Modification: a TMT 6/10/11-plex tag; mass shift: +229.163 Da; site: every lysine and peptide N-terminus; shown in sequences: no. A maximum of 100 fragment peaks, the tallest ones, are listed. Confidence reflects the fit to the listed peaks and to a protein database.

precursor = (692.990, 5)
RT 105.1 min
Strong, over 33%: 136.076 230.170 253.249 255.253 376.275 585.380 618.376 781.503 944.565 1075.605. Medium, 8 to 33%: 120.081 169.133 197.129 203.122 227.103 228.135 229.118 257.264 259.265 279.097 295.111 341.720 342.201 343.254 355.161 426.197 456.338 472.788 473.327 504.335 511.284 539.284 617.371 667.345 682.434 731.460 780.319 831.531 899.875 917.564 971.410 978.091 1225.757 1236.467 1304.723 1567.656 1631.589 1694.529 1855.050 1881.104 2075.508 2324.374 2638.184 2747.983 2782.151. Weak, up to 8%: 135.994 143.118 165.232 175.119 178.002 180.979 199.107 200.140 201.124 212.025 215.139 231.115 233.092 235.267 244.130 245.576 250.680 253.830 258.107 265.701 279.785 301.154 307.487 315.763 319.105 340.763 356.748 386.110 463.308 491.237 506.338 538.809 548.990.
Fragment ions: {"136.076": "imm. Y", "169.133": "int. PV-CO", "197.129": "int. PV", "199.107": "int. EP-CO", "200.140": "int. LN-CO", "201.124": "int. VE-CO", "203.122": "int. MV-CO", "227.103": "int. EP", "228.135": "int. LN", "229.118": "int. VE", "230.170": "cleaved tag", "231.115": "int. MV", "258.107": "int. EQ", "295.111": "int. YM", "342.201": "int. VEI", "343.254": "b1", "355.161": "int. PEQ", "376.275": "y1", "426.197": "int. QAPE", "456.338": "b2", "504.335": "y2", "539.284": "int. PEQAL", "585.380": "b3", "618.376": "y3", "682.434": "b4", "731.460": "y4", "781.503": "b5", "917.564": "y6", "944.565": "b6", "1075.605": "b7"}
ID: LLEPVYMVEIQAPEQALGGIYSVLNQK [0.90]
Chemical formula: C153[13C]8H260N34[15N]2O45S
Calculated monoisotopic mass: 3459.9093 Da
Matched intensity: 58%
Cleavages seen: 12 of 26
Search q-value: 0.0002
Neutral mass: 3459.914 Da
Order not shown by the fragments: V8-Y21, S22-V23

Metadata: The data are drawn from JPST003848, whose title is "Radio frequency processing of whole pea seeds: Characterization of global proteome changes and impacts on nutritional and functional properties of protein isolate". The material is from Lathyrus oleraceus subsp. oleraceus. Conditions of this sample: material: seed protein isolate. Proteolytic enzyme: trypsin. The experiment used Q Exactive as its mass spectrometer.